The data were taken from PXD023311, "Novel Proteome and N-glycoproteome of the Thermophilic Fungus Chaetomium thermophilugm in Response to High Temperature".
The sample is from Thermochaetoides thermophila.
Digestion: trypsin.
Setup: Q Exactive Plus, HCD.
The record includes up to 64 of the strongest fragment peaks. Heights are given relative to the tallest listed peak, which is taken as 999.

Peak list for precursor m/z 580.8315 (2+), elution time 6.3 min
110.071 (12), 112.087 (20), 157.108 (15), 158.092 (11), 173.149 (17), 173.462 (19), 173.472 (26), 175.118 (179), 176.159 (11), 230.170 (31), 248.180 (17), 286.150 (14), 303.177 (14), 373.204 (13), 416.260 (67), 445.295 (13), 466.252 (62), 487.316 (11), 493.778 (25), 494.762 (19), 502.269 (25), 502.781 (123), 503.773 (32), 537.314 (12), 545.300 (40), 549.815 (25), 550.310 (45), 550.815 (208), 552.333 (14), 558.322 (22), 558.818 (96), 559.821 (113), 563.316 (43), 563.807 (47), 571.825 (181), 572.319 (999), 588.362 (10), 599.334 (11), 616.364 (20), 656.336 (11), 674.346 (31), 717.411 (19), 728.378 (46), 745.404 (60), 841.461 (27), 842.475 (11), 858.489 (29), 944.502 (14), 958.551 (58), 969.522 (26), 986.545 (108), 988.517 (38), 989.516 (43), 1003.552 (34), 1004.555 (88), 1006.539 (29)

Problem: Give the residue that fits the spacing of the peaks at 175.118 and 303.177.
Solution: It works out to 128.059, which fits glutamine (Q) (residue mass 128.059).

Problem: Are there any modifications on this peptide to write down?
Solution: Yes - a TMT 6/10/11-plex tag on the N-terminus.

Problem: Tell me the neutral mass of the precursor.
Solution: 1159.648 Da, i.e. (m/z − 1.00728) × 2.

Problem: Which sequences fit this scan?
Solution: (tmt)-TREEIQR
Est. probability: 98%

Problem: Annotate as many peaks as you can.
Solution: 175.12 [y1+]; 303.18 [y2+]; 416.26 [y3+]; 545.30 [y4+]; 674.35 [y5+]; 487.32 [b2+]; 616.36 [b3+]; 745.40 [b4+]; 373.20 [b4++]; 858.49 [b5+]; 986.55 [b6+]; 493.78 [b6++]; 157.11 [y1-H2O+]; 158.09 [y1-NH3+]; 286.15 [y2-NH3+]; 656.34 [y5-H2O+]; 599.33 [b3-NH3+]; 728.38 [b4-NH3+]; 841.46 [b5-NH3+]; 969.52 [b6-NH3+]; 588.36 [a3+]; 717.41 [a4+]; 958.55 [a6+]; 571.83 [precursor-H2O++]; 572.32 [precursor-NH3++]; 112.09 [imm. R-NH3]; 230.17 [intact tag]